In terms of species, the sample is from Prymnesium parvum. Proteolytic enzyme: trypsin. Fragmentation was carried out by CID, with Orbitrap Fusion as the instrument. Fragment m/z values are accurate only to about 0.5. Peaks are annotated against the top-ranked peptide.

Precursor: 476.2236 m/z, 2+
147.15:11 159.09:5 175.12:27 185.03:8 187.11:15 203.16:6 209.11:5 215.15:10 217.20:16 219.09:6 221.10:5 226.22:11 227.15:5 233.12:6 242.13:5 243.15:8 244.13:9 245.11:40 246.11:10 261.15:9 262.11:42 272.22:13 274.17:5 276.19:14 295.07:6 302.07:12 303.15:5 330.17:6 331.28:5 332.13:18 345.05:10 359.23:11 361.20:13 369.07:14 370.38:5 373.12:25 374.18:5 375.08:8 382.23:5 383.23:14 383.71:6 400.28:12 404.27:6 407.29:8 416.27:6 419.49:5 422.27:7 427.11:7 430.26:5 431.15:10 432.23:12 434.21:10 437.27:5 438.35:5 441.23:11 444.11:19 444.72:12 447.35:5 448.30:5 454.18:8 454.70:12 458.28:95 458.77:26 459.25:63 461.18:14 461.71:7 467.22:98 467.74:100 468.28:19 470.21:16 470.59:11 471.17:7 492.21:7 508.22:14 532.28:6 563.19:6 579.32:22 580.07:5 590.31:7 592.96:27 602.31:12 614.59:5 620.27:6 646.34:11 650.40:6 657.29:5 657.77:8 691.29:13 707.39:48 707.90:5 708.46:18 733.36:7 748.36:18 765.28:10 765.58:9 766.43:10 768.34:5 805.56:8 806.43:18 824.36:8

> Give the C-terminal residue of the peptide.
K, that is, lysine.

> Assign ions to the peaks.
147.15 → y1
407.29 → y3
508.22 → y4
579.32 → y5
650.40 → y6
707.39 → y7
245.11 → b2
302.07 → b3
373.12 → b4
444.11 → b5
276.19 → y2-H2O
274.17 → a3
467.22 → p-H2O(2+)
374.18 → b4 iso1

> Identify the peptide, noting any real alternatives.
DEGAATLM[Oxidation]K - near certain

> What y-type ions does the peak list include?
y1, y3, y4, y5, y6 and y7.

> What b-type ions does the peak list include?
b2, b3, b4 and b5.

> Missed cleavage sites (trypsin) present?
No missed cleavages.

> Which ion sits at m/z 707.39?
m/z 707.39 represents y7, namely the last 7 residues (GAATLMK), charge 1+.